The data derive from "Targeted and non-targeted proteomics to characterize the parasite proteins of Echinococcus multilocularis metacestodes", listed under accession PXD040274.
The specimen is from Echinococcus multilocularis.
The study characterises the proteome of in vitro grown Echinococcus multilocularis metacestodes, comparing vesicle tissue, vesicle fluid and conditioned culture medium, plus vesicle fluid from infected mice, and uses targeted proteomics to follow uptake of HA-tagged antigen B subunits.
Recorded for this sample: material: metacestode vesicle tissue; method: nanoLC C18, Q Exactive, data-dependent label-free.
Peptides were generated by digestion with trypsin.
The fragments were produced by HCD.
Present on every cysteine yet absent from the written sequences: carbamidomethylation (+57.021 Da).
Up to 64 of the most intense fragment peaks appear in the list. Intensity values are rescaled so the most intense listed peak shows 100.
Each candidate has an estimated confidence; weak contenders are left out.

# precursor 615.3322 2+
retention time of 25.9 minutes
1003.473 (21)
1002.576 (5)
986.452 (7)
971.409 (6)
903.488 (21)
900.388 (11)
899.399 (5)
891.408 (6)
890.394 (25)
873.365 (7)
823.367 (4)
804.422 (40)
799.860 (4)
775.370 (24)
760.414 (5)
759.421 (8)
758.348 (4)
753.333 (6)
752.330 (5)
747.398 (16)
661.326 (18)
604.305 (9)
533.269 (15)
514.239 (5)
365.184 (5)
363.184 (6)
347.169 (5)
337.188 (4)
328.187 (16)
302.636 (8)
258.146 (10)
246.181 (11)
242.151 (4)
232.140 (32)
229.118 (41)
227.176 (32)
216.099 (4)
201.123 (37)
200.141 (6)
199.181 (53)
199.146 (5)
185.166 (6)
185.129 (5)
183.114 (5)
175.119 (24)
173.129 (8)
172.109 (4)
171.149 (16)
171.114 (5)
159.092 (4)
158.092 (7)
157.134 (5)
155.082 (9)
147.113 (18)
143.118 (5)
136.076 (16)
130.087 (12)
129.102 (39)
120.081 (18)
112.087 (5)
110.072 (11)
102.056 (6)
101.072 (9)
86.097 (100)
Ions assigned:
175.119,y1
232.140,y2
347.169,y3
533.269,y5
604.305,y6
661.326,y7
775.370,y8
890.394,y9
1003.473,y10
227.176,b2
158.092,y1-NH3
758.348,y8-NH3
873.365,y9-NH3
986.452,y10-NH3
199.181,a2
201.123,int LD-CO
216.099,int GAS
229.118,int LD
258.146,int ASV
86.097,L/I immonium
112.087,R-NH3 immonium
Possible peptides:
- LLLDNGASVDGR, probability 90%
PTMs: none
Precursor mass error: +7.1 ppm
Share of listed intensity explained: 54%
Bond coverage: 9 of 11
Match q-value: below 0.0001
Taxon: Echinococcus multilocularis